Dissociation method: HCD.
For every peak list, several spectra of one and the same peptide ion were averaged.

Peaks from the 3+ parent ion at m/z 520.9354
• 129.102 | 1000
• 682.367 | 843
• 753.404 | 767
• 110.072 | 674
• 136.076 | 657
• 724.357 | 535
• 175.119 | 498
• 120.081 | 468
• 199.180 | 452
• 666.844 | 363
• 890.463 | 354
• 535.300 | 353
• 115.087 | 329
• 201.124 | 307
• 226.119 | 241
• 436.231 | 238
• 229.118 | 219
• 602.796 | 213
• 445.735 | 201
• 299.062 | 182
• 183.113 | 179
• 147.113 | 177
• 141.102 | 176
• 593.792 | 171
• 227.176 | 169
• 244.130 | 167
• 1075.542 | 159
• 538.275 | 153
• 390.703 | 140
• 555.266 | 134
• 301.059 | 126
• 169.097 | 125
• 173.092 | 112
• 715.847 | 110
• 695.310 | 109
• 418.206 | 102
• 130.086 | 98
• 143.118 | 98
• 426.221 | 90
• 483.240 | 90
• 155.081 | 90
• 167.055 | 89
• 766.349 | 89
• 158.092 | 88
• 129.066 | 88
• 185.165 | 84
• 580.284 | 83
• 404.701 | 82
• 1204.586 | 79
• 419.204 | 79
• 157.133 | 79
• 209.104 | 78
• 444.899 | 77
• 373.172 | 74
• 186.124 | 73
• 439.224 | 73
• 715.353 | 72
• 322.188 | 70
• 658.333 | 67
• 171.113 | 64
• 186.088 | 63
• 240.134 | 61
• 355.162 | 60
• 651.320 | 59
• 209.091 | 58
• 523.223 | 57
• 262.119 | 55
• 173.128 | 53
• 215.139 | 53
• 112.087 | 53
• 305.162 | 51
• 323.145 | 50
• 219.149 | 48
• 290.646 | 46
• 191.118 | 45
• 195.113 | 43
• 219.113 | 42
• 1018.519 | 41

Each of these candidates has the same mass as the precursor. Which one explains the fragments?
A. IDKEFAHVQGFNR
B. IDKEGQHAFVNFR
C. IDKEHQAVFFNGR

IDKEGQHAFVNFR, labeled B.

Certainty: 99%
Peaks accounted for: immonium H = 110.072, immonium R-NH3 = 112.087, immonium F = 120.081, y1-NH3 = 158.092, y1 = 175.119, internal GQ = 186.088, internal AF-CO = 191.118, a2 = 201.124, internal HA = 209.104, internal AF = 219.113, b2 = 229.118, internal DK = 244.130, internal NF = 262.119, y2-NH3 = 305.162, y2 = 322.188, internal GQH = 323.145, internal DKE-H2O = 355.162, internal DKE = 373.172, b7++ = 404.701, y3-NH3 = 419.204, y3 = 436.231, y11+++ = 444.899, y7++ = 445.735, y12+++ = 483.240, y4 = 535.300, y9++ = 538.275, y10-H2O++ = 593.792, y10++ = 602.796, y11-NH3++ = 658.333, y11++ = 666.844, y5 = 682.367, y12-H2O++ = 715.353, y12-NH3++ = 715.847, y12++ = 724.357, y6 = 753.404, y7 = 890.463, y8 = 1018.519, y9 = 1075.542, y10 = 1204.586